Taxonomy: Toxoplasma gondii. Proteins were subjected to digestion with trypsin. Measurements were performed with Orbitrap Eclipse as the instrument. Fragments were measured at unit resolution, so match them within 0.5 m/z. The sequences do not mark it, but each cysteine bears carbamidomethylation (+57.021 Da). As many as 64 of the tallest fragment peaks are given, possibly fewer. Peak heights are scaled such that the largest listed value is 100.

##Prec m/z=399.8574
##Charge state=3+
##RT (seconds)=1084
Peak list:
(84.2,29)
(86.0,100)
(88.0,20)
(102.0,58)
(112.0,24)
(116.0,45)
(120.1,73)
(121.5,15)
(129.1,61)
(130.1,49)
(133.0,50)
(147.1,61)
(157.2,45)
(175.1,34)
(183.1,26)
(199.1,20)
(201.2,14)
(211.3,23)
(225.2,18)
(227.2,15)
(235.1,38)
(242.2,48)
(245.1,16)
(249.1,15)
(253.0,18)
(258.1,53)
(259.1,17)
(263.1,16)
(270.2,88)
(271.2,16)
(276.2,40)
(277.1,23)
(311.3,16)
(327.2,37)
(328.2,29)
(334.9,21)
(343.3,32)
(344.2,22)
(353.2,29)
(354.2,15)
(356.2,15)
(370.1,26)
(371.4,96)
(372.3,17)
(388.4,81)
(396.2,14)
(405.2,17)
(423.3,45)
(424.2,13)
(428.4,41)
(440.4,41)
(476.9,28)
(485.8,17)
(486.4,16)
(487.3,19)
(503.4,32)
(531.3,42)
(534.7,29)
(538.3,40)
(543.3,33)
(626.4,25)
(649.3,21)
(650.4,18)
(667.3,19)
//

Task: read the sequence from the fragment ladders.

Since the precursor at m/z 399.8574 has charge 3+, its neutral mass is 1196.550 Da.

From a start of water plus a proton (19.018), the y ions read from the C-terminal end:
y1 147.1: +128.1 = K/Q
y2 276.2: +129.1 = E
y3 423.3: +147.1 = F
y4 538.3: +115.0 = D
y5 667.3: +129.0 = E
From the last y ion to the whole peptide (MH+): 530.3 = an unassigned stretch

We read the b series from the N-terminus, starting from a proton (1.007):
b2 270.2: +269.2 = tentatively L/I + R, order unknown
b3 371.4: +101.2 = T
b4 531.3: +159.9 = C(+57.02)

These steps get as far as [269.2 Da]TCEDFE(K/Q), leaving the gaps open.

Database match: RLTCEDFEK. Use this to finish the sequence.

269.2 Da is RL, whose residues add up to 269.185.
Calculated mass 1196.550 Da; observed 1196.550 Da.

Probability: 0.99
Peak annotations: 147.1 = y1, 276.2 = y2, 423.3 = y3, 538.3 = y4, 667.3 = y5, 270.2 = b2, 371.4 = b3, 531.3 = b4, 388.4 = b6^2, 353.2 = b3-H2O, 242.2 = a2, 343.3 = a3, 129.1 = a1 or y1-H2O, 405.2 = y3-H2O or y6-H2O^2, 86.0 = immonium L/I, 120.1 = immonium F, 372.3 = b3 M+1, 424.2 = y3 M+1